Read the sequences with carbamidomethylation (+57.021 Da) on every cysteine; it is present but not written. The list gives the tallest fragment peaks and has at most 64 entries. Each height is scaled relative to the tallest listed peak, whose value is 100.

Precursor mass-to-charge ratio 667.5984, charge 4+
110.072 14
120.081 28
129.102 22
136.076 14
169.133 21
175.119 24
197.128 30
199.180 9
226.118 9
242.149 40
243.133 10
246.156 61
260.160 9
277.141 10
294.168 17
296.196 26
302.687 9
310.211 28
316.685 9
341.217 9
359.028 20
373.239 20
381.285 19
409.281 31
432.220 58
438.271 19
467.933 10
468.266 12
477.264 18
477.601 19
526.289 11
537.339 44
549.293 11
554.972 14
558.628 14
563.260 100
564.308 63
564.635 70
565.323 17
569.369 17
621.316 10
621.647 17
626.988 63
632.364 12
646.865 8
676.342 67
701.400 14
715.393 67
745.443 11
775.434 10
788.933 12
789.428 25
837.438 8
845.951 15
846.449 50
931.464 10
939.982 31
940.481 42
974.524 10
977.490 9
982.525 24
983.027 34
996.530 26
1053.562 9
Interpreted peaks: y1 = 175.119, y2 = 246.156, y4 = 432.220, y5 = 563.260, y6 = 676.342, y7 = 789.428, y8 = 846.449, y9 = 977.490, b2 = 294.168, b5 = 632.364, b5(2+) = 316.685, b6 = 745.443, b10(2+) = 646.865, b11(2+) = 715.393, b11(3+) = 477.264, b12(2+) = 788.933, b12(3+) = 526.289, b13(2+) = 845.951, b13(3+) = 564.308, b15(2+) = 939.982, b15(3+) = 626.988, b16(2+) = 996.530, b2-NH3 = 277.141, b13-NH3(2+) = 837.438, b15-NH3(2+) = 931.464, int. PQ = 226.118, int. QL = 242.149, imm. H = 110.072, imm. F = 120.081, imm. Y = 136.076, b11(3+) M+1 = 477.601, b15(2+) M+1 = 940.481
ID: HRPQLLVERYHFNMGLLMGEAR
Est. probability: 0.99
Modifications: none | Formula: C118H187N37O30S2 | Bond coverage: 14 of 21 | Protein: Glutamine--tRNA ligase (QARS1, P47897) | Species: Homo sapiens | Observed mass: 2666.364 Da

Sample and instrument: The specimen is from Homo sapiens. Digestion enzyme: trypsin. The data were collected using HCD fragmentation.